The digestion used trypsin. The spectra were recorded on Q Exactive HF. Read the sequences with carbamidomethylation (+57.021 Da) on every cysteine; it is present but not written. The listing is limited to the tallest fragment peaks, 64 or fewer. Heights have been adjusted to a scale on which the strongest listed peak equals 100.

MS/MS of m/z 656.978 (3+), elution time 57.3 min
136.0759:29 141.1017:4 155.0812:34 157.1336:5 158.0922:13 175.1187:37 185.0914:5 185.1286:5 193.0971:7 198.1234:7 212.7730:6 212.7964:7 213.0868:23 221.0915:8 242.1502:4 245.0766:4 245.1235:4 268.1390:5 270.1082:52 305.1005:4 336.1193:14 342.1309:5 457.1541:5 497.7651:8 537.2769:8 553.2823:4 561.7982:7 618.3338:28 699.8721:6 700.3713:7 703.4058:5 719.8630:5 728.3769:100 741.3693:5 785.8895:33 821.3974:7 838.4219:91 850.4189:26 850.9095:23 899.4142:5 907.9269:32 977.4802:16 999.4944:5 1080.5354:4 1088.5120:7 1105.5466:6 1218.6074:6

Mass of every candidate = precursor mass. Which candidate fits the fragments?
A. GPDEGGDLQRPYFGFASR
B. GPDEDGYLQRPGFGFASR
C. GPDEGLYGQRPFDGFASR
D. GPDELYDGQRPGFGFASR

Option B: GPDEDGYLQRPGFGFASR. The matched b and y ions number 7 for A, 14 for B, 7 for C and 11 for D.

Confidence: 99%
Labelled peaks: 136.0759 Y immonium | 155.0812 b2 | 158.0922 y1-NH3 | 175.1187 y1 | 185.0914 internal PD-CO | 193.0971 internal GY-CO | 213.0868 internal PD | 221.0915 internal GY | 242.1502 internal LQ | 245.0766 internal DE | 245.1235 y2-NH3 | 270.1082 b3 | 336.1193 internal DGY | 342.1309 internal PDE | 457.1541 internal PDED | 497.7651 y9 2+ | 537.2769 y5 | 553.2823 y10-NH3 2+ | 561.7982 y10 2+ | 618.3338 y11 2+ | 699.8721 y12 2+ | 700.3713 y12 2+ M+1 | 719.8630 y13-NH3 2+ | 728.3769 y13 2+ | 741.3693 y7 | 785.8895 y14 2+ | 821.3974 y8-NH3 | 838.4219 y8 | 850.4189 y15 2+ | 899.4142 y16-NH3 2+ | 907.9269 y16 2+ | 1105.5466 y10-NH3